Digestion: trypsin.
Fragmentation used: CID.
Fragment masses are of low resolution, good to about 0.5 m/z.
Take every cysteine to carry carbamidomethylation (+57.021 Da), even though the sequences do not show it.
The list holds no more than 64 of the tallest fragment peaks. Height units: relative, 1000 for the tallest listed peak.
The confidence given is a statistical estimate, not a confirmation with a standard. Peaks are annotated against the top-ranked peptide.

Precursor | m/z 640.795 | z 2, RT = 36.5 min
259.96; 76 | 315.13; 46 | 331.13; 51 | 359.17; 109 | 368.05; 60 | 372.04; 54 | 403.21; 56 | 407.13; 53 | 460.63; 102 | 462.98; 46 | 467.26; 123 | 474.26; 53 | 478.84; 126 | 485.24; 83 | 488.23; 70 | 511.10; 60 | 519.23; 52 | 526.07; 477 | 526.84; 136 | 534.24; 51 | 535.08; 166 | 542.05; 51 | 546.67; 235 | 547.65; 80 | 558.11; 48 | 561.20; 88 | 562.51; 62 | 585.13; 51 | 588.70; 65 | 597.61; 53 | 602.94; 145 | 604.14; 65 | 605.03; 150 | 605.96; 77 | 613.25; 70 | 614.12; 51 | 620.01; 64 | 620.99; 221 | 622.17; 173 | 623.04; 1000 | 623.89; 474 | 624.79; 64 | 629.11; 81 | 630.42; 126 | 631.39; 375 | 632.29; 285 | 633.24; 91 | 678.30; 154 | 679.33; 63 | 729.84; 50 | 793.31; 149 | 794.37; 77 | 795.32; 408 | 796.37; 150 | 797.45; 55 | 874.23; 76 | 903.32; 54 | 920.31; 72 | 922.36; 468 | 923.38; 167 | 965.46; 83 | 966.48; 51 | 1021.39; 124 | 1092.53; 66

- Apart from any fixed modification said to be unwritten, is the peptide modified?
  No reportable modification.

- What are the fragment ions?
  407.13 y3, 678.30 y6, 793.31 y7, 922.36 y8, 1021.39 y9, 1092.53 y10, 546.67 y10++, 259.96 b3, 359.17 b4, 488.23 b5, 874.23 b9, 585.13 b6-H2O, 331.13 a4, 631.39 parent-H2O++, 679.33 y6 M+1, 794.37 y7 M+1, 923.38 y8 M+1

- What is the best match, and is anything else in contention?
  GMAVEDPSSPYK - 99%